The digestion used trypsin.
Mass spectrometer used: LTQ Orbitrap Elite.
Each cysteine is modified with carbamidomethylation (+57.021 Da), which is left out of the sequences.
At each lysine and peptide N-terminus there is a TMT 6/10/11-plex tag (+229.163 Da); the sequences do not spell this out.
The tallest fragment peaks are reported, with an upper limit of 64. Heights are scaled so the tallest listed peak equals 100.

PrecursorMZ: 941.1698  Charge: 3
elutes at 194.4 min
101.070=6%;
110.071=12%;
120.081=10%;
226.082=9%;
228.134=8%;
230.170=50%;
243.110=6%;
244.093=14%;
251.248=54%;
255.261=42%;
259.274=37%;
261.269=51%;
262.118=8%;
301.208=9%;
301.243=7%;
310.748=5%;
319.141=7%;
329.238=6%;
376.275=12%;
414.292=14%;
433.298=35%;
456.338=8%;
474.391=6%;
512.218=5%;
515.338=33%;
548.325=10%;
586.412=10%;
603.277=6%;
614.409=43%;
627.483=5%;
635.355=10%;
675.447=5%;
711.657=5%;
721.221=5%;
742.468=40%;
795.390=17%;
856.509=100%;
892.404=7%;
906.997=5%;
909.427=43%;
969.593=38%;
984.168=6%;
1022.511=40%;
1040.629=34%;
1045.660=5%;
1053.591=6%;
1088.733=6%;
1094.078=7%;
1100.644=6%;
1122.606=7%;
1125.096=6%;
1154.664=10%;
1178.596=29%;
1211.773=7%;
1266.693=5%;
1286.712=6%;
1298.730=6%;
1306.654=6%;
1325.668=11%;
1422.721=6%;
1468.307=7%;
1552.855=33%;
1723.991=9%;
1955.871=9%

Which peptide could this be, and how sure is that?
* AITVQNIANEVNFGVLNCSN[Deamidated]GK | 0.99

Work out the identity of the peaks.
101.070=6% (imm(Q));
110.071=12% (?);
120.081=10% (imm(F));
226.082=9% (NE-H2O internal);
228.134=8% (VQ internal);
230.170=50% (whole tag);
243.110=6% (QN internal);
244.093=14% (NE internal);
251.248=54% (?);
255.261=42% (?);
259.274=37% (?);
261.269=51% (?);
262.118=8% (NF internal);
301.208=9% (b1);
301.243=7% (?);
310.748=5% (?);
319.141=7% (NFG internal);
329.238=6% (?);
376.275=12% (y1);
414.292=14% (b2);
433.298=35% (y2);
456.338=8% (?);
474.391=6% (?);
512.218=5% (?);
515.338=33% (b3);
548.325=10% (y3);
586.412=10% (a4);
603.277=6% (?);
614.409=43% (b4);
627.483=5% (?);
635.355=10% (y4);
675.447=5% (?);
711.657=5% (?);
721.221=5% (?);
742.468=40% (b5);
795.390=17% (y5);
856.509=100% (b6);
892.404=7% (y6-NH3);
906.997=5% (?);
909.427=43% (y6);
969.593=38% (b7);
984.168=6% (?);
1022.511=40% (y7);
1040.629=34% (b8);
1045.660=5% (?);
1053.591=6% (?);
1088.733=6% (?);
1094.078=7% (?);
1100.644=6% (?);
1122.606=7% (?);
1125.096=6% (?);
1154.664=10% (b9);
1178.596=29% (y9);
1211.773=7% (?);
1266.693=5% (b10-NH3);
1286.712=6% (?);
1298.730=6% (?);
1306.654=6% (?);
1325.668=11% (y10);
1422.721=6% (?);
1468.307=7% (?);
1552.855=33% (?);
1723.991=9% (?);
1955.871=9% (?)

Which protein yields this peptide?
Dynein heavy chain, axonemal (MGAL_10B085544, A0A8B6FT09), residues 198 to 219.

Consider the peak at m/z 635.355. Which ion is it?
m/z 635.355 is labelled y4, which refers to the last 4 residues (SNGK), charge 1+.